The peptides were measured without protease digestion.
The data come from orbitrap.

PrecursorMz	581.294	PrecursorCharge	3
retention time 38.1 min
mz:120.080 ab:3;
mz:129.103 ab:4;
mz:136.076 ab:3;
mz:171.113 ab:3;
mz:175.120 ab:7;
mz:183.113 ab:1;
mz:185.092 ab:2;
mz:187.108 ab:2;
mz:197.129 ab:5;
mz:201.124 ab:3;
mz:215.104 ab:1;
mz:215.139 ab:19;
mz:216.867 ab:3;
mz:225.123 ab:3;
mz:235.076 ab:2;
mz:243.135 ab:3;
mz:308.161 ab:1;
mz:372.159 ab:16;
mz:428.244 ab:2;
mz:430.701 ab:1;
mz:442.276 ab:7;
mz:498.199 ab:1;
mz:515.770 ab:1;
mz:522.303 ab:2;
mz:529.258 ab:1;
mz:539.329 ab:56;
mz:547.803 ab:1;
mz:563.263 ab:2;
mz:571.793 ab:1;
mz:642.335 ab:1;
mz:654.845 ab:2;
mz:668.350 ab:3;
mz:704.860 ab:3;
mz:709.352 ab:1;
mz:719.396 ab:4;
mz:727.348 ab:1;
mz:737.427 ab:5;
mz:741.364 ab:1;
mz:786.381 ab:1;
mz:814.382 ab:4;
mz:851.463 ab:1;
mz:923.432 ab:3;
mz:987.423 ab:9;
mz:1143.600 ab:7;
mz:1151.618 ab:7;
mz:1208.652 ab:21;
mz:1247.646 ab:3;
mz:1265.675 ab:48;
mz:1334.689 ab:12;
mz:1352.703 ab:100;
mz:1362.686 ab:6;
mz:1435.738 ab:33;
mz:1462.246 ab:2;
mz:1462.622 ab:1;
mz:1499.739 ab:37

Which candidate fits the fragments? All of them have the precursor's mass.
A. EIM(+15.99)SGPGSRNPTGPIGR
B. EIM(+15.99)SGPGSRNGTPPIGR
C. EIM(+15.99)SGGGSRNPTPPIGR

EIM(+15.99)SGGGSRNPTPPIGR, listed as C. Matched ions (b and y): 7 for A, 8 for B and 12 for C.

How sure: 0.99
Explained peaks:
175.120,y1
442.276,y4
539.329,y5
737.427,y7
851.463,y8
547.803,y10^2+
1151.618,y11
1208.652,y12
1265.675,y13
1352.703,y14
1499.739,y15
243.135,b2
522.303,y5-17
1247.646,y13-18
1334.689,y14-18
668.350,y14-17^2+
1435.738,y15-64
741.364,y15-18^2+
225.123,b2-18
372.159,b3-18
987.423,b10-18
215.139,a2
171.113,int. IG
235.076,int. M(+15.99)S